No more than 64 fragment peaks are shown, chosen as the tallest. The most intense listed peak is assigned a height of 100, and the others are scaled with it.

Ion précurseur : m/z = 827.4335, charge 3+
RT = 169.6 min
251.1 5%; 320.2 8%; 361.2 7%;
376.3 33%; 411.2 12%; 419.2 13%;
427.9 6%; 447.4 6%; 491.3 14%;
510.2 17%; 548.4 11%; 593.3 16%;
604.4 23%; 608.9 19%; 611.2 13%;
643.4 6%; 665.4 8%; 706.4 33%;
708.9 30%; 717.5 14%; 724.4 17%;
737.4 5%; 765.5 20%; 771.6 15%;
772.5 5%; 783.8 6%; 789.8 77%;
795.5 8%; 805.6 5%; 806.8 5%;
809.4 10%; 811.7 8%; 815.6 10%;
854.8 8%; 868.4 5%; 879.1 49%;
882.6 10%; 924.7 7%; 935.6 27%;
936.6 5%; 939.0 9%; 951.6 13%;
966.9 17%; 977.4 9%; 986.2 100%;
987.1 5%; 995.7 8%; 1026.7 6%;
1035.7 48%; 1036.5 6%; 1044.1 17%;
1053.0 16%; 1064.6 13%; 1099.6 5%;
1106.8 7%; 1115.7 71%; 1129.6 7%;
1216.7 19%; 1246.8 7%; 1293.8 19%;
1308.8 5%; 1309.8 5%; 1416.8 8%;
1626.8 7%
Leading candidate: [+42.0106]-AHC[+57.0215]VTLVQLSISC[+57.0215]DHLIDK[+229.1629]
Reliability: 99%
Protein's organism: Homo sapiens
Neutral mass: 2479.279 Da
Residues the ladder does not order: V7-Q8, C13-D14
Peaks accounted for:
251.1 5% b2; 320.2 8% ?; 361.2 7% ?;
376.3 33% y1; 411.2 12% b3; 419.2 13% ?;
427.9 6% y5(2+); 447.4 6% ?; 491.3 14% y2;
510.2 17% b4; 548.4 11% ?; 593.3 16% b5-H2O;
604.4 23% y3; 608.9 19% y8(2+); 611.2 13% b5;
643.4 6% ?; 665.4 8% y9(2+); 706.4 33% b6-H2O;
708.9 30% y10(2+); 717.5 14% y4; 724.4 17% b6;
737.4 5% ?; 765.5 20% y11(2+); 771.6 15% ?;
772.5 5% ?; 783.8 6% ?; 789.8 77% y18(3+);
795.5 8% a7; 805.6 5% ?; 806.8 5% ?;
809.4 10% ?; 811.7 8% ?; 815.6 10% ?;
854.8 8% y5; 868.4 5% ?; 879.1 49% y13(2+);
882.6 10% b15(2+); 924.7 7% ?; 935.6 27% y14(2+);
936.6 5% ?; 939.0 9% b16(2+); 951.6 13% b8 or y6-H2O;
966.9 17% ?; 977.4 9% ?; 986.2 100% y15(2+);
987.1 5% ?; 995.7 8% b17(2+); 1026.7 6% y16-H2O(2+);
1035.7 48% y16(2+); 1036.5 6% ?; 1044.1 17% b18-H2O(2+);
1053.0 16% b18(2+); 1064.6 13% b9; 1099.6 5% ?;
1106.8 7% y17-H2O(2+); 1115.7 71% y17(2+); 1129.6 7% y7;
1216.7 19% y8; 1246.8 7% b11-H2O; 1293.8 19% ?;
1308.8 5% ?; 1309.8 5% ?; 1416.8 8% y10;
1626.8 7% b14

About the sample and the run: Sample from Homo sapiens. Enzyme: trypsin. MS2 spectra: CID, acquired on Orbitrap Fusion Lumos. Expect fragment mass errors of up to 0.5 m/z.